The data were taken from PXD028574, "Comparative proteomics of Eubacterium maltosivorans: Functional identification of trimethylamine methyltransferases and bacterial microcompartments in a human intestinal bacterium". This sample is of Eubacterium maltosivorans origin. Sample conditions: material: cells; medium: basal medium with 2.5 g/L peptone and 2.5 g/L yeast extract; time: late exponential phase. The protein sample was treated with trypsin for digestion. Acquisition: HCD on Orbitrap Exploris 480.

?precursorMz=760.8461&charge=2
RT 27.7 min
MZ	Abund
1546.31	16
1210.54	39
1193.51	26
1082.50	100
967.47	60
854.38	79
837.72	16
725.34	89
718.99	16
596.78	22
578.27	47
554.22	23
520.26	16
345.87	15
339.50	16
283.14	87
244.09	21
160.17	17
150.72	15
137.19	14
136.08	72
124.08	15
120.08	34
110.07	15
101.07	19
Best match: FYQDLEFGTGGMR (prob. 0.99)
Theoretical neutral mass: 1519.6766 Da; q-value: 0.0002; Protein match: Phosphoglucomutase (CPZ25_010905, A0A4P9C8Q9); Residues: 37-49; Organism: Eubacterium maltosivorans; Precursor neutral mass: 1519.678 Da; Residues whose order the peaks leave open: F1-Y2, G8-R13
Matched peaks: 1082.50 y10, 725.34 y7, 283.14 a2, 854.38 y8, 136.08 Imm-Y, 967.47 y9, 578.27 y6, 1210.54 y11, 120.08 Imm-F, 1193.51 y11-NH3, 554.22 b4, 596.78 y11-H2O²⁺, 244.09 int QD, 101.07 Imm-Q